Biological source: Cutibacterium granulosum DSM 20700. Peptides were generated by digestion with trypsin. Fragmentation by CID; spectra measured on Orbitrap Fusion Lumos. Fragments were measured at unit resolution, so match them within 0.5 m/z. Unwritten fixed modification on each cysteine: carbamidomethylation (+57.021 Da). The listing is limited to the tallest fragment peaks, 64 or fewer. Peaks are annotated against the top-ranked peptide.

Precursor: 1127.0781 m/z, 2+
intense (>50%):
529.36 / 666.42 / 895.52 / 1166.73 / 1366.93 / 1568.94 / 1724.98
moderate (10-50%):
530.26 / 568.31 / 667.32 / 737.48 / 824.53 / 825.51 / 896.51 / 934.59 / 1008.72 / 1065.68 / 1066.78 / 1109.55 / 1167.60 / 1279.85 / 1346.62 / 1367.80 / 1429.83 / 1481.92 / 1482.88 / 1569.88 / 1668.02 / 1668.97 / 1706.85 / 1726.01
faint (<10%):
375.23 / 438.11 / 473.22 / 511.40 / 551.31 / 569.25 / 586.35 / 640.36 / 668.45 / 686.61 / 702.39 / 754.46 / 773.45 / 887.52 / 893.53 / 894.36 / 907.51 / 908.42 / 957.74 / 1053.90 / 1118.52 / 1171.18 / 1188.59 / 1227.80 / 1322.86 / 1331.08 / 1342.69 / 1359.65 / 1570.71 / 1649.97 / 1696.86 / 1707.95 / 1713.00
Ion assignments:
y3 +SIR	375.23
y5 +PG	529.36
y6 +H	666.42
y7 +A	737.48
y8 +S	824.53
y9 +A	895.52
y10 +L	1008.72
y11 +G	1065.68
y12 +T	1166.73
y13 +L	1279.85
y13 2+	640.36
y14 +S	1366.93
y15 +D	1481.92
y16 +S	1568.94
y17 +V	1668.02
y19 2+ +SI	934.59
b5	473.22
b6 +I	586.35
b9 +VSD	887.52
b12 +SLT	1188.59
b15 +GLA	1429.83
b18 +SAH	1724.98
y5-H2O	511.40
y17-H2O	1649.97
b6-H2O	568.31
b8-H2O	754.46
b13-H2O	1227.80
b18-H2O	1706.85
a18	1696.86
y5 13C	530.26
y6 13C	667.32
y8 13C	825.51
y9 13C	896.51
y11 13C	1066.78
y12 13C	1167.60
y14 13C	1367.80
y15 13C	1482.88
y16 13C	1569.88
y17 13C	1668.97
b18 13C	1726.01
Putative peptide: NAAESIVSDSLTGLASAHPGSIR
Confidence in the match: 0.99
Mods: none
Explained intensity: 84%
Measured neutral mass: 2252.142 Da
Peptide ends: one end was not made by the enzyme
Order not fixed by the main ion series: N1-E4, P19-G20, S21-R23